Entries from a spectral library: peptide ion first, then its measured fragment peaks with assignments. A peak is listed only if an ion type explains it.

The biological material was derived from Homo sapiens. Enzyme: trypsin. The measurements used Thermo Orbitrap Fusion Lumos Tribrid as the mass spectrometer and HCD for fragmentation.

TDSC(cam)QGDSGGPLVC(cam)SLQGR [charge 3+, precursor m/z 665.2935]
[133.043, 6] [Imm-C(cam)]
[173.127, 4] [internal SL-CO]
[175.118, 7] [y1]
[183.148, 11] [internal PL-CO]
[201.123, 6] [internal SL]
[211.143, 7] [internal PL]
[217.081, 6] [b2]
[232.139, 12] [y2]
[248.069, 6] [internal SC(cam)]
[343.174, 3] [y3-NH3]
[360.198, 10] [y3]
[473.282, 10] [y4]
[515.278, 3] [y9^2+]
[560.312, 35] [y5]
[592.197, 3] [b5]
[703.320, 8] [y6-NH3]
[720.343, 100] [y6]
[819.411, 49] [y7]
[932.497, 11] [y8]
[947.311, 12] [b10-H2O]
[965.324, 18] [b10]
[1029.535, 5] [y9]
Conf.: confident

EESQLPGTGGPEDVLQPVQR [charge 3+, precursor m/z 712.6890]
[175.119, 14] [y1]
[198.087, 8] [internal SQ-H2O]
[216.098, 21] [internal SQ]
[241.081, 10] [b2-H2O]
[259.093, 8] [b2]
[303.178, 9] [y2]
[327.130, 9] [internal ESQ-H2O]
[328.115, 8] [b3-H2O]
[342.130, 10] [internal PED]
[345.141, 9] [internal ESQ]
[456.173, 18] [b4-H2O]
[482.272, 11] [y4-NH3]
[499.299, 100] [y4]
[569.258, 10] [b5-H2O]
[587.270, 10] [b5]
[610.333, 14] [y5-NH3]
[740.441, 60] [y6]
[775.399, 10] [y15^2+]
[839.509, 19] [y7]
[954.537, 25] [y8]
[1083.573, 7] [y9]
[1180.628, 10] [y10]
[1294.675, 9] [y12]
Conf.: confident

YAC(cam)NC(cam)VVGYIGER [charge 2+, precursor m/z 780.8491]
[133.043, 37] [Imm-C(cam)]
[136.075, 51] [Imm-Y]
[175.119, 24] [y1]
[207.113, 20] [a2]
[235.106, 12] [b2]
[275.081, 32] [internal C(cam)N]
[344.155, 12] [y3-NH3]
[361.183, 32] [y3]
[395.139, 22] [b3]
[435.113, 21] [internal C(cam)NC(cam)]
[474.270, 10] [y4]
[694.352, 100] [y6]
[793.421, 98] [y7]
[892.492, 46] [y8]
[1052.525, 34] [y9]
[1166.558, 28] [y10]
Conf.: confident

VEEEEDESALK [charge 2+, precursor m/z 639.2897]
[102.055, 18] [Imm-E]
[129.102, 12] [y1-H2O]
[130.086, 10] [y1-NH3]
[147.113, 16] [y1]
[201.123, 100] [a2]
[217.082, 5] [internal ES]
[229.118, 69] [b2]
[231.098, 10] [internal EE-CO]
[241.082, 22] [internal EE-H2O]
[245.077, 15] [internal ED]
[259.092, 17] [internal EE]
[260.197, 19] [y2]
[331.234, 16] [y3]
[356.108, 6] [internal EED-H2O]
[358.162, 7] [b3]
[374.120, 7] [internal EED]
[418.266, 27] [y4]
[547.308, 23] [y5]
[662.335, 24] [y6]
[773.371, 7] [y7-H2O]
[791.377, 27] [y7]
[902.409, 10] [y8-H2O]
[920.424, 22] [y8]
[1049.458, 20] [y9]
Conf.: confident